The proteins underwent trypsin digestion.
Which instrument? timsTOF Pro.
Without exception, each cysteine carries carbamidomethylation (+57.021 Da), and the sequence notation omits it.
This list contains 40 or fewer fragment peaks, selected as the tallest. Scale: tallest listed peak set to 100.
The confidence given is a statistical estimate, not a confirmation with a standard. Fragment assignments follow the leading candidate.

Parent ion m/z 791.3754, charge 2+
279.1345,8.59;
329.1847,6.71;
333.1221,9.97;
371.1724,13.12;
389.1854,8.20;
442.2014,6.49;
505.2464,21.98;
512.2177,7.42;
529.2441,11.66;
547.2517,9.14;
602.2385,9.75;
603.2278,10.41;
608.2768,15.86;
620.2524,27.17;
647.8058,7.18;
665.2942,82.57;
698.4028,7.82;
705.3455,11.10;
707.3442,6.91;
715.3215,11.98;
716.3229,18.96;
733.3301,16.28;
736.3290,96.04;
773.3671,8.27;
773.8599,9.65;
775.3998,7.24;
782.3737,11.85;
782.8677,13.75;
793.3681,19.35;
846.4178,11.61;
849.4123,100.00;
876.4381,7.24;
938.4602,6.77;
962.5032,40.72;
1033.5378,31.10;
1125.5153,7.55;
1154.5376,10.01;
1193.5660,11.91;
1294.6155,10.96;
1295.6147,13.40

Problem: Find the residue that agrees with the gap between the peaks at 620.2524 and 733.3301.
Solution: The gap amounts to 113.0777; the matching residue is leucine or isoleucine (L/I) at residue mass 113.0841.

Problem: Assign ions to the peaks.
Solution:
849.4123: y8+
736.3290: y7+
665.2942: y6+
962.5032: y9+
1033.5378: y10+
620.2524: b5+
733.3301: b6+
608.2768: y5+
782.8677: p-NH3++
1295.6147: y12+ iso1
371.1724: b3-H2O+
715.3215: b6-H2O+
1193.5660: y11+
782.3737: p-H2O++
846.4178: b7+
1294.6155: y12+
333.1221: int(TCA)
602.2385: b5-H2O+
389.1854: b3+
647.8058: y12++
329.1847: int(LAGS)

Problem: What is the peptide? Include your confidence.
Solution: {"WTTCAILAGSDQMK": 0.99}

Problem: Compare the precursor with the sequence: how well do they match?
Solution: Referenced to the computed m/z of 791.3736, the error is +2.2 ppm.

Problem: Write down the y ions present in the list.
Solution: y5, y6, y7, y8, y9, y10, y11 and y12.

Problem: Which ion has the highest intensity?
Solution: Peak at m/z 849.4123, assigned y8+: the last 8 residues (LAGSDQMK), charge 1+.

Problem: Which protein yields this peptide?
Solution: Eukaryotic translation initiation factor 3 subunit D (EDS130_LOCUS30472, A0A815DMH7, Adineta ricciae), residues 442 to 455 (other genes whose proteins hold it: 7).